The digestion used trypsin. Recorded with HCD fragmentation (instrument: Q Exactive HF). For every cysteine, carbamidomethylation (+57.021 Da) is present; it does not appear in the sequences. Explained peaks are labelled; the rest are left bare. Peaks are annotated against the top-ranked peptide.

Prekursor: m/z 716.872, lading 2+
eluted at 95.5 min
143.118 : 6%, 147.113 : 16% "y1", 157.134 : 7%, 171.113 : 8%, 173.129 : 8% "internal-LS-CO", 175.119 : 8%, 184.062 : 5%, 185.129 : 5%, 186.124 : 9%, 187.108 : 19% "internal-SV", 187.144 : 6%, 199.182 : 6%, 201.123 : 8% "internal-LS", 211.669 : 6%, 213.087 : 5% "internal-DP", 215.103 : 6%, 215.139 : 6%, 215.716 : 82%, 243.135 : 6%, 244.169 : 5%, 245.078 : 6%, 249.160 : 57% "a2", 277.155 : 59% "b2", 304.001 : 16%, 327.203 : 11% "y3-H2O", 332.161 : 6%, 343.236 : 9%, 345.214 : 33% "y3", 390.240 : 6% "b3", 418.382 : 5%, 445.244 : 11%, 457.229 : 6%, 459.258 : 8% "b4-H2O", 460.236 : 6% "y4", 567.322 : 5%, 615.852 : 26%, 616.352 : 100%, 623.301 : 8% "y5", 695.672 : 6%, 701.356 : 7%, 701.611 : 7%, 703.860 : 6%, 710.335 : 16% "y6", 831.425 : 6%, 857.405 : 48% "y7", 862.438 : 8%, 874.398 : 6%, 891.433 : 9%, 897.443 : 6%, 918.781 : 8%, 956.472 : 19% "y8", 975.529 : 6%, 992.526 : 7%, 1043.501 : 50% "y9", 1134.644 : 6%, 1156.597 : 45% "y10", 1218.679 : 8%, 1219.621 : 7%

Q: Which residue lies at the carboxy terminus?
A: Lysine, written K.

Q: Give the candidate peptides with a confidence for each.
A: YLLSVFSYDPTK
Estimated confidence: high

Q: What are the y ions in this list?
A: y1, y3, y4, y5, y6, y7, y8, y9 and y10.

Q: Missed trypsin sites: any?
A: Zero missed sites.

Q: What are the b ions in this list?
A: b2 and b3.